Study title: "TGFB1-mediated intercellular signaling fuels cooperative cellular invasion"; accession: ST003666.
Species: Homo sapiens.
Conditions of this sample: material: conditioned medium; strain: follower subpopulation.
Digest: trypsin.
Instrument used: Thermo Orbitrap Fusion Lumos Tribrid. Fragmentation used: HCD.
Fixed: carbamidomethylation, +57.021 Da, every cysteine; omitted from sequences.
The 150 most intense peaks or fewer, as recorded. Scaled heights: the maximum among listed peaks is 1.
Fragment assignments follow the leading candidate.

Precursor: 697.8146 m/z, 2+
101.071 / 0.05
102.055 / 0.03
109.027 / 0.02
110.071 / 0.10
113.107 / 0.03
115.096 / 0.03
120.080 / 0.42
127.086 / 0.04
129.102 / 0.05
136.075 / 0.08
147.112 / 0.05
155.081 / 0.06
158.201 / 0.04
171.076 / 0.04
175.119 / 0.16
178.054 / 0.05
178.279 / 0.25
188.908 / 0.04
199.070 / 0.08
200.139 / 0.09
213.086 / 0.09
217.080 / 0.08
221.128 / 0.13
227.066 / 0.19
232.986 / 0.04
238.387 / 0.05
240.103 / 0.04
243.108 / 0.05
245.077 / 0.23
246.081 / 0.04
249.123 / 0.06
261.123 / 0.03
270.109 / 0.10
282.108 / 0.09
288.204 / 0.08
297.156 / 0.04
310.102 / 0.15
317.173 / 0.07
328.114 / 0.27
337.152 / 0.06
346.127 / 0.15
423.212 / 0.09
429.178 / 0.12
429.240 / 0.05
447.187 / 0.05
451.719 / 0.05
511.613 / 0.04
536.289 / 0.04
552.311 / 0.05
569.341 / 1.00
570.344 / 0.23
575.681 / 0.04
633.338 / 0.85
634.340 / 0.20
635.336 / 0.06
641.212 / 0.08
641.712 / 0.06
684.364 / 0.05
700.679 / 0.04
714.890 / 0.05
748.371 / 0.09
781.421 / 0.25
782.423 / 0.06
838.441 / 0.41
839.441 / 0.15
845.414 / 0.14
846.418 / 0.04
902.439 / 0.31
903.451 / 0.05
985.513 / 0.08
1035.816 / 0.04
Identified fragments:
175.119	y1
288.204	y2
536.289	y4
633.338	y5
748.371	y6
845.414	y7
423.212	y7^2
902.439	y8
451.719	y8^2
245.077	b2
346.127	b3
569.341	y5-CH4SO
684.364	y6-CH4SO
781.421	y7-CH4SO
838.441	y8-CH4SO
985.513	y9-CH4SO
227.066	b2-H2O
328.114	b3-H2O
102.055	a1
217.080	a2
127.086	internal GP-CO
155.081	internal GP
213.086	internal PD
221.128	internal TF-CO
249.123	internal TF
270.109	internal GPD
120.080	imm(F)
246.081	b2 iso1
570.344	y5-CH4SO iso1
634.340	y5 iso1
782.423	y7-CH4SO iso1
839.441	y8-CH4SO iso1
846.418	y7 iso1
First choice: EDTFGPDPTM(ox)IR (98%)
Formula: C59H91N15O22S
Monoisotopic mass: 1393.6184 Da
Precursor error: -2.7 ppm
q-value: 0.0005
From protein: CCN family member 2 (CCN2, P29279)
Protein's organism: Homo sapiens
Measured neutral mass: 1393.615 Da
Cleavage: one end was not made by the enzyme
Residues whose order the peaks leave open: E1-D2, T9-M10